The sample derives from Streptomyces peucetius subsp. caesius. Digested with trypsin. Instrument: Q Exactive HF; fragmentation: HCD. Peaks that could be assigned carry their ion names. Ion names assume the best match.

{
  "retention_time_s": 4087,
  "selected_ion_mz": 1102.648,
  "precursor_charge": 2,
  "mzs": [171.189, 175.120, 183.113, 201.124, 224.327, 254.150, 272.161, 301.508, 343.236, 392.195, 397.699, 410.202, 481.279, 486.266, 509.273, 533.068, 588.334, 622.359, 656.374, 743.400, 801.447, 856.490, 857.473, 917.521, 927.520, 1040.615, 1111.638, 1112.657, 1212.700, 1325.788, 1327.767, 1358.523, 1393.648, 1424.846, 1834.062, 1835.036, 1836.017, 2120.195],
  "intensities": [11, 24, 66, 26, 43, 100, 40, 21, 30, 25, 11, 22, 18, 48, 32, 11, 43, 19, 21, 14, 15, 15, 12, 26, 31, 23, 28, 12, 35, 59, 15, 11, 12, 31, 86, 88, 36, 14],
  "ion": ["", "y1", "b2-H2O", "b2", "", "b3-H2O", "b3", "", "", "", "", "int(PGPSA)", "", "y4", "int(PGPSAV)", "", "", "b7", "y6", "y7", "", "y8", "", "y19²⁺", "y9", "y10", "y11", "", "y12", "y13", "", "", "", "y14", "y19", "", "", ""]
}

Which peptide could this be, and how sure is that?
VTAVPGPSAVLTALALSGLPVDR (prob. 90%)

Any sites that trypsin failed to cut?
No missed cleavages.

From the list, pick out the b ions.
b2, b3 and b7.

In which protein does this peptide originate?
Ribosomal RNA small subunit methyltransferase I (rsmI, A0ABY6I9D1), residues 112 to 134.